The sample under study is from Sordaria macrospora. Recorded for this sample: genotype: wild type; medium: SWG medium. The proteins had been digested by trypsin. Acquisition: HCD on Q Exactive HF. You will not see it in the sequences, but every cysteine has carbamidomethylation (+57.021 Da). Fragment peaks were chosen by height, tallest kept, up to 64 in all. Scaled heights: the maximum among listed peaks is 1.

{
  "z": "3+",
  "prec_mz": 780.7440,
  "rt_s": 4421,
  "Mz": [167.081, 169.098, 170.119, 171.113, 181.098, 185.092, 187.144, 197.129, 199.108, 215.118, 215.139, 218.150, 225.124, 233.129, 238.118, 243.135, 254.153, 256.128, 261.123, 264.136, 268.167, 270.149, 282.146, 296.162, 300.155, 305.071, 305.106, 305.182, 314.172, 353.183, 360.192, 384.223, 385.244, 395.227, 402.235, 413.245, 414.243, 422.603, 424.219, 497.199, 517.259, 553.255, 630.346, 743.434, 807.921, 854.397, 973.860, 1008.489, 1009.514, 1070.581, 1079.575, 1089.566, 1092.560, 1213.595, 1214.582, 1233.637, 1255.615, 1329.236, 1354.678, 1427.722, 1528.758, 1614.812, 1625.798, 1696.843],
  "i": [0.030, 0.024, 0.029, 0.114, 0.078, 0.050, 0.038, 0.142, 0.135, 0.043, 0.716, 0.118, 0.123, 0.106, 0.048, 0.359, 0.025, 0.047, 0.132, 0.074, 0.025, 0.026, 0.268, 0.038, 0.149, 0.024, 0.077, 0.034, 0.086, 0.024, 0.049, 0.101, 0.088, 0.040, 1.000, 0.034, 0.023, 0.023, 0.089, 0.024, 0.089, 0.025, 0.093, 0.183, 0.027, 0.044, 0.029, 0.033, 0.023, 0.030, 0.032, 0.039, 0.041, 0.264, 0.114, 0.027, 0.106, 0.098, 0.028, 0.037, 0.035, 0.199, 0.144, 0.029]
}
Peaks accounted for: no ion series assigned
Best candidate: unassigned
Measured neutral mass: 2339.210 Da